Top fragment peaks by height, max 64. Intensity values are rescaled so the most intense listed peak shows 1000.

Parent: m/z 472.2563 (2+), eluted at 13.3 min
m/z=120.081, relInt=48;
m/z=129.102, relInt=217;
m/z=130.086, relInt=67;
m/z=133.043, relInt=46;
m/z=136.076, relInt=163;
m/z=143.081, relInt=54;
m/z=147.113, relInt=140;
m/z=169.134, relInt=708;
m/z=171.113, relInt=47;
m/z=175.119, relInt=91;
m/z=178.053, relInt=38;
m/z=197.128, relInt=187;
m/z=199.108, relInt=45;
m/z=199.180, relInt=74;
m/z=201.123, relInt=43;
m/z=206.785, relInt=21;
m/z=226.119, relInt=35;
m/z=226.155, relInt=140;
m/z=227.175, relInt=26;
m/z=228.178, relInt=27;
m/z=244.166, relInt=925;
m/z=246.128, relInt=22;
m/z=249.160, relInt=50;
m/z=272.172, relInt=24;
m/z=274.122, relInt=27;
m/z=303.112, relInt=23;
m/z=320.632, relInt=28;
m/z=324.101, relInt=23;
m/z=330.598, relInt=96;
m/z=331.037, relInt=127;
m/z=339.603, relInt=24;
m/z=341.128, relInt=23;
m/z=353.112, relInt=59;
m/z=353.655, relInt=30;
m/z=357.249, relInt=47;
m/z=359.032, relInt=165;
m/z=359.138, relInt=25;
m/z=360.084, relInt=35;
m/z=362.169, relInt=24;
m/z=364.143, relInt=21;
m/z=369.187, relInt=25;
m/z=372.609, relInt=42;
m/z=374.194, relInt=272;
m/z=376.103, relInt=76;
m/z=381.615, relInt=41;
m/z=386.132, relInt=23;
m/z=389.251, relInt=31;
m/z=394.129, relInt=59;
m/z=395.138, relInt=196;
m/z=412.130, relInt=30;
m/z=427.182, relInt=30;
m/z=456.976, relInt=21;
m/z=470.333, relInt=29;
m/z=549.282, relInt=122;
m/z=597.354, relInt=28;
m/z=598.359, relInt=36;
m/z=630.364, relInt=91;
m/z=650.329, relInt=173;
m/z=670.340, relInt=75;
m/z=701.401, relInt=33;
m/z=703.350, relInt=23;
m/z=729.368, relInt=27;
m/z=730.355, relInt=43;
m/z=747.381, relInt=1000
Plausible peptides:
  PVPTC(cam)LTR 99%
Formula: C40H70N12O12S | Precursor mass error: +2.5 ppm | Explained intensity: 44% | Termini: one end was not made by the enzyme | Residues the ladder does not order: P1-V2, L6-T7
Peaks accounted for:
133.043	immonium C(cam)
169.134	a2+
171.113	int. PT-CO
175.119	y1+
197.128	b2+
199.108	int. PT
246.128	int. C(cam)L-CO
274.122	int. C(cam)L
341.128	int. PTC(cam)-H2O
359.138	int. PTC(cam)
374.194	y6++
389.251	y3+
549.282	y4+
650.329	y5+
729.368	y6-H2O+
730.355	y6-NH3+
747.381	y6+

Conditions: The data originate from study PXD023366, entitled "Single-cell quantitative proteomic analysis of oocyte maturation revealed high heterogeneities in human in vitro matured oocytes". Sample species: Homo sapiens. Sample conditions: material: oocyte (single cell); time: germinal vesicle stage; treatment: none (immature). Digestion was done with trypsin. Peptides were fragmented with HCD and the spectra were recorded on Q Exactive HF.